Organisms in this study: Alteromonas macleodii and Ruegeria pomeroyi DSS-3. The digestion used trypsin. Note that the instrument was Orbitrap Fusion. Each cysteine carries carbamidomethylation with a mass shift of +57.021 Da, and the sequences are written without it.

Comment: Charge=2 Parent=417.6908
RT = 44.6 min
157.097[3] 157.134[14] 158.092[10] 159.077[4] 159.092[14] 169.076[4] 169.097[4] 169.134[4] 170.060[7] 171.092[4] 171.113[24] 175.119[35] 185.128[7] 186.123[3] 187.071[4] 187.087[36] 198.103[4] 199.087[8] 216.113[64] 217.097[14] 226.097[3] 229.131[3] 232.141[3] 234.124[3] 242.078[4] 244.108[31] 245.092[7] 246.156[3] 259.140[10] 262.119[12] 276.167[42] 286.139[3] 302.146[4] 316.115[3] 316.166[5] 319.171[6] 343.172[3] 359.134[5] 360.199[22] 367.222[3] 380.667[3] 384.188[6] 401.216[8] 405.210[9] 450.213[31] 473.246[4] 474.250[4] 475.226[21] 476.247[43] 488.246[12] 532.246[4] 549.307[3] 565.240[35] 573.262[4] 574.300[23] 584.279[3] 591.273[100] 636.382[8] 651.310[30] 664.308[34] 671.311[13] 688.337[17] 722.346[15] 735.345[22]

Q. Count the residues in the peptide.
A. Peptide length = 7 residues.

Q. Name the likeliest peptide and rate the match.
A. GWDAETR
Probability: 99%

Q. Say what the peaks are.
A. 175.119 (y1); 276.167 (y2); 405.210 (y3); 476.247 (y4); 591.273 (y5); 244.108 (b2); 359.134 (b3); 158.092 (y1-NH3); 259.140 (y2-NH3); 573.262 (y5-H2O); 380.667 (y6-NH3^2); 226.097 (b2-H2O); 216.113 (a2); 159.077 (internal DA-CO); 187.071 (internal DA); 316.115 (internal DAE); 159.092 (imm W)
Apparently also in the isolation window: VAVDMSGR (2+), giving 171.113 (b2); 232.141 (y2); 319.171 (y3); 450.213 (y4); 565.240 (y5); 664.308 (y6); 735.345 (y7)